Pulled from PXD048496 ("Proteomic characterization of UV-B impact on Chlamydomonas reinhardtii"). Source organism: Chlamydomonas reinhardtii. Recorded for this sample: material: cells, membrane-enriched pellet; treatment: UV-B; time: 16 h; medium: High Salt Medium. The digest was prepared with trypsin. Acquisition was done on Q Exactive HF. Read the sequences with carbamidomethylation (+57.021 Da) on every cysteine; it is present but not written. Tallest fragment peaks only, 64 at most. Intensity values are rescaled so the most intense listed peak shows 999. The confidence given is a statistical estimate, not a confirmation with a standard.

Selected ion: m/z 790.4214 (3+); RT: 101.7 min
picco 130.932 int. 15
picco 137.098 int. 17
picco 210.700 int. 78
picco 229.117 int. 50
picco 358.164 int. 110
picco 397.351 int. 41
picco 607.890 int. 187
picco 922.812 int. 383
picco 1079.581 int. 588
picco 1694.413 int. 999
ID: IDEFIIFDPLSQDQIAHIVR [60%] or another sequence or form [40%]
Precursor neutral mass: 2368.242 Da
Fragment matches:
picco 130.932 int. 15 (?)
picco 137.098 int. 17 (?)
picco 210.700 int. 78 (?)
picco 229.117 int. 50 (b2+)
picco 358.164 int. 110 (b3+)
picco 397.351 int. 41 (?)
picco 607.890 int. 187 (?)
picco 922.812 int. 383 (?)
picco 1079.581 int. 588 (y9+)
picco 1694.413 int. 999 (?)